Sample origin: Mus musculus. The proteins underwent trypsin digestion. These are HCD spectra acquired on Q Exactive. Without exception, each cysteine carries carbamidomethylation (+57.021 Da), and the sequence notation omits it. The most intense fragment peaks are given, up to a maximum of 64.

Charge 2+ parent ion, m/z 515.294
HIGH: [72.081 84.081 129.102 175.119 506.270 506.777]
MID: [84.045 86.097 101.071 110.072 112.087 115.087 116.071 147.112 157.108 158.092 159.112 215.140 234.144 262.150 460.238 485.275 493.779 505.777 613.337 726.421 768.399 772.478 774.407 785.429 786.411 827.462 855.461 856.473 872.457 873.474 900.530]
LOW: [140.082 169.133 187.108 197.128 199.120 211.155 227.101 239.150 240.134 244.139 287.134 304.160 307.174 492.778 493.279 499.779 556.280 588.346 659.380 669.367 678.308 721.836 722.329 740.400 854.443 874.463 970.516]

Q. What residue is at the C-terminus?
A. Arginine, written R.

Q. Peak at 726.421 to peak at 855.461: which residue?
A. The step is 129.040; glutamate (E) has residue mass 129.043 and matches it.

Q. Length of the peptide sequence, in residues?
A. 8 residues in total.

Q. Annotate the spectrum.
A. y1 +R (175.12), y2 +E (304.16), y6 (774.41), y7 +V (873.47), b4 (485.28), b5 +Q (613.34), b5++ (307.17), b6 +L (726.42), b7 +E (855.46), y1-H2O (157.11), y1-NH3 (158.09), y2-NH3 (287.13), b2-NH3 (239.15), precursor-NH3++ (506.78), immonium V (72.08), immonium E-H2O (84.05), immonium L/I (86.10), immonium Q (101.07), immonium R-NH3 (112.09)

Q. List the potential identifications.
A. RVTQQLER (confidence 99%)